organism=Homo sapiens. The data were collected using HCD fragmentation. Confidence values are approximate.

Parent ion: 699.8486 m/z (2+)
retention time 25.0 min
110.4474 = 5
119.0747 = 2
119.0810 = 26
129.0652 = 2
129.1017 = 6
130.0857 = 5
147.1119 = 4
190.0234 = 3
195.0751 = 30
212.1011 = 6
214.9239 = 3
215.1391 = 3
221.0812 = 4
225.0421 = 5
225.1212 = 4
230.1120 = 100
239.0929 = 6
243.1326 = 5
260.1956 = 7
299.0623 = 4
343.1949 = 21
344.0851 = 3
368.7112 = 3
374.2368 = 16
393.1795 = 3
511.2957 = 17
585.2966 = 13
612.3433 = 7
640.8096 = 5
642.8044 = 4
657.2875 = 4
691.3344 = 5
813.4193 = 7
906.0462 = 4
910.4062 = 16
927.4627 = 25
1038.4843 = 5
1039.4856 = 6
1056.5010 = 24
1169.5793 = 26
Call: TQLENNSTHNLK - 0.99
Modified residues: none | Calculated monoisotopic mass: 1397.6899 Da | Intensity explained: 70% | Bond coverage: 9 of 11 | Protein's organism: Homo sapiens | Neutral mass: 1397.683 Da | Order not shown by the fragments: T1-Q2, N6-S7
Assignments:
m/z 147.1119: y1
m/z 260.1956: y2
m/z 374.2368: y3
m/z 511.2957: y4
m/z 612.3433: y5
m/z 813.4193: y7
m/z 927.4627: y8
m/z 1056.5010: y9
m/z 1169.5793: y10
m/z 585.2966: y10++
m/z 230.1120: b2
m/z 343.1949: b3
m/z 129.1017: y1-H2O
m/z 130.0857: y1-NH3
m/z 1038.4843: y9-H2O
m/z 640.8096: y11-NH3++
m/z 212.1011: b2-H2O
m/z 691.3344: prec-NH3++
m/z 215.1391: int LE-CO
m/z 225.1212: int LE-H2O
m/z 243.1326: int LE